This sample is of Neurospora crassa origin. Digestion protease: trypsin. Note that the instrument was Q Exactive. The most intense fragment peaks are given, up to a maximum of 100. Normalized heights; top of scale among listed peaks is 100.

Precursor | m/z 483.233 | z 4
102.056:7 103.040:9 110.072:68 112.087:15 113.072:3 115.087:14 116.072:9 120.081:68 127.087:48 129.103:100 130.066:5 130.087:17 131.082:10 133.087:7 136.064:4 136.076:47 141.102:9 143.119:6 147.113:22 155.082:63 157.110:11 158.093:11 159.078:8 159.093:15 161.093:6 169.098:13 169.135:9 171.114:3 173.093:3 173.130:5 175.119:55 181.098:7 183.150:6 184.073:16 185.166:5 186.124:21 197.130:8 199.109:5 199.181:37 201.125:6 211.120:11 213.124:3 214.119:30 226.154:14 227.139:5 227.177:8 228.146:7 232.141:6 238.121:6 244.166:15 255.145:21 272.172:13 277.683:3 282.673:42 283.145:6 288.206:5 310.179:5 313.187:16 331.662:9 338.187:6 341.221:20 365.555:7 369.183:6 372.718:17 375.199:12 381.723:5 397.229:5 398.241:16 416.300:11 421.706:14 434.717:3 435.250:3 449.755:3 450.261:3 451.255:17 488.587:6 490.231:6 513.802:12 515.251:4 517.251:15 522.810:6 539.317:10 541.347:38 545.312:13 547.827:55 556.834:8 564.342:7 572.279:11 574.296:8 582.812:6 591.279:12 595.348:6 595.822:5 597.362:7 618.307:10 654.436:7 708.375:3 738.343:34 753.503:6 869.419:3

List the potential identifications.
- ARPRT(ph)PT(ph)PGKYFGPPK | 90%
- ARPRT(ph)PTPGKY(ph)FGPPK | 10%
Same sequence; the site is what is uncertain.

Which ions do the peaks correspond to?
{"147.113": "y1+", "244.166": "y2+", "341.221": "y3+", "171.114": "y3++", "398.241": "y4+", "545.312": "y5+", "708.375": "y6+", "228.146": "b2+", "331.662": "b5++", "129.103": "y1-H2O+", "130.087": "y1-NH3+", "226.154": "y2-H2O+", "227.139": "y2-NH3+", "211.120": "b2-NH3+", "564.342": "b5-H3PO4+", "282.673": "b5-H3PO4++", "421.706": "b7-H3PO4++", "591.279": "int RPRT(ph)", "112.087": "immonium R-NH3", "120.081": "immonium F", "136.076": "immonium Y"}

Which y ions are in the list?
y1, y2, y3, y4, y5 and y6.